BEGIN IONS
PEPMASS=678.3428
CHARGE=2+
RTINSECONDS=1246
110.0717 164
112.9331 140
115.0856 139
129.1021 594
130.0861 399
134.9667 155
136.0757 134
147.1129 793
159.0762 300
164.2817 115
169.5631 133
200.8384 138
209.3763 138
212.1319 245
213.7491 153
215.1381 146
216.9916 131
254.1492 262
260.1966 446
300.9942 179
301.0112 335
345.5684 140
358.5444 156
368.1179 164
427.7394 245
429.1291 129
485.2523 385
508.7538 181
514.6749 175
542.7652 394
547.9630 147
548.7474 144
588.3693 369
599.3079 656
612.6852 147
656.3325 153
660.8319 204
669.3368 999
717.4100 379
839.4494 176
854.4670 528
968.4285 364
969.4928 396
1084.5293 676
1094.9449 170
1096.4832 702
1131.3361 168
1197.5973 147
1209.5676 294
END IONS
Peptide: GTIDDHEK[Lactyl]QIK (prob. 0.90)
Formula: C57H94N16O22 | Precursor error: -1.3 ppm | Intensity explained: 71% | Cleavages seen: 9 of 10 | Neutral mass: 1354.671 Da | Order not fixed by the main ion series: G1-T2
Marked peaks: {"precursor-H2O 2+": 669.34, "y1": 147.11, "b9": 1096.48, "y8": 1084.53, "y9 2+": 599.31, "y1-H2O": 129.10, "y6": 854.47, "y2": 260.20, "y1-NH3": 130.09, "y7": 969.49, "y8 2+": 542.77, "y7 2+": 485.25, "y5": 717.41, "y4": 588.37, "b8": 968.43, "b2": 159.08, "b10": 1209.57, "b3-H2O": 254.15, "y6 2+": 427.74, "immonium H": 110.07, "internal-DDH": 368.12, "y9": 1197.60, "internal-TI": 215.14, "b9 2+": 548.75}

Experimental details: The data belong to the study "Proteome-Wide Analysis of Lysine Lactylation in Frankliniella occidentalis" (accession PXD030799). The analysed material came from Frankliniella sp. BIOUG14947-G11. Recorded for this sample: material: whole insect; extract: anti-lactyllysine immunoaffinity enrichment. Enzymatic digestion was performed using trypsin. Spectra were recorded on Q Exactive HF using HCD fragmentation.